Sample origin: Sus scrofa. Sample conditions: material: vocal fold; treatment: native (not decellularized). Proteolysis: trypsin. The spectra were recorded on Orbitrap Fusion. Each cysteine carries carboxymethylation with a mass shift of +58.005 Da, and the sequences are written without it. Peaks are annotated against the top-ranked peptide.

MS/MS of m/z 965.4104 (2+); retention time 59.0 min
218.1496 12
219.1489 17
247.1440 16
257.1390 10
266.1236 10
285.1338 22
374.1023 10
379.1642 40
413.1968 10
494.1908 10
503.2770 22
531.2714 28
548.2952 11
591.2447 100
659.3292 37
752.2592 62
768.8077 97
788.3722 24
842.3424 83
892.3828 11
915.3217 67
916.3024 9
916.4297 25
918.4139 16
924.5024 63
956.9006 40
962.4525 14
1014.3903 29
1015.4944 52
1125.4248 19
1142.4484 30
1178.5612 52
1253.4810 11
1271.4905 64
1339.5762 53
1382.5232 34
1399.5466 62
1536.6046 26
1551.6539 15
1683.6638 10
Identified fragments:
| m/z | ion |
|---|---|
| 218.1496 | y2 |
| 379.1642 | y3 |
| 494.1908 | y4 |
| 591.2447 | y5 |
| 752.2592 | y6 |
| 915.3217 | y7 |
| 1014.3903 | y8 |
| 1142.4484 | y9 |
| 1271.4905 | y10 |
| 1399.5466 | y11 |
| 1536.6046 | y12 |
| 768.8077 | y12++ |
| 1683.6638 | y13 |
| 842.3424 | y13++ |
| 247.1440 | b2 |
| 531.2714 | b4 |
| 659.3292 | b5 |
| 788.3722 | b6 |
| 916.4297 | b7 |
| 1015.4944 | b8 |
| 1178.5612 | b9 |
| 1339.5762 | b10 |
| 1551.6539 | b12 |
| 1125.4248 | y9-NH3 |
| 1253.4810 | y10-H2O |
| 1382.5232 | y11-NH3 |
| 219.1489 | a2 |
| 503.2770 | a4 |
| 956.9006 | p-NH3++ |
| 257.1390 | internal-FH-CO |
| 266.1236 | internal-HQ |
| 285.1338 | internal-FH |
| 374.1023 | internal-CPD |
Assignment: FVFHQEQVYCPDCAK [99%]
PTMs: only the fixed ones
Chemical formula: C86H120N20O27S2
Monoisotopic mass: 1928.8073 Da
Intensity explained: 90%
Bond coverage: 12 of 14
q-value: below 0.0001
Measured neutral mass: 1928.806 Da
Residues the ladder does not order: F1-V2, A14-K15